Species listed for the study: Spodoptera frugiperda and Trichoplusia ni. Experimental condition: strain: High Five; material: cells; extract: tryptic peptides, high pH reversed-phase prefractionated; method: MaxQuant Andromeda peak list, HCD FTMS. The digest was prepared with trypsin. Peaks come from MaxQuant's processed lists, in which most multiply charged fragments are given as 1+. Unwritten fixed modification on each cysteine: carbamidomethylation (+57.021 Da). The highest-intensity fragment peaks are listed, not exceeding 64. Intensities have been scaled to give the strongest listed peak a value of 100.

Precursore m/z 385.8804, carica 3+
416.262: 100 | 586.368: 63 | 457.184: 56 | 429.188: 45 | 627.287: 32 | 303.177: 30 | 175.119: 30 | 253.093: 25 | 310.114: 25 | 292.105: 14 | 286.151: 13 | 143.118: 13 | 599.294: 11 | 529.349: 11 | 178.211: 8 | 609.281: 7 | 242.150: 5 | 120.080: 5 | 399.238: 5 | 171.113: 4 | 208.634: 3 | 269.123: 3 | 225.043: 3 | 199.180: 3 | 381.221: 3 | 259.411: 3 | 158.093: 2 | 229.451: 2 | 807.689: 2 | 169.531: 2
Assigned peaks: {"175.119": "y1", "303.177": "y2", "416.262": "y3", "208.634": "y3^2", "529.349": "y4", "586.368": "y5", "253.093": "b2", "310.114": "b3", "457.184": "b4", "627.287": "b6", "158.093": "y1-NH3", "286.151": "y2-NH3", "399.238": "y3-NH3", "292.105": "b3-H2O", "609.281": "b6-H2O", "429.188": "a4", "599.294": "a6", "143.118": "int LG-CO", "171.113": "int LG", "242.150": "int LQ", "120.080": "immonium F"}
Rank 1: HDGFLGILQR
Posterior probability: 0.99
Formula: C52H82N16O14
Matched intensity: 95%
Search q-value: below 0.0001
Protein match: Glycerol-3-phosphate acyltransferase 3 isoform X1 (LOC113492326, A0A7E5VBD1)
Position in protein: 300-309
Protein's organism: Trichoplusia ni
Order not shown by the fragments: H1-D2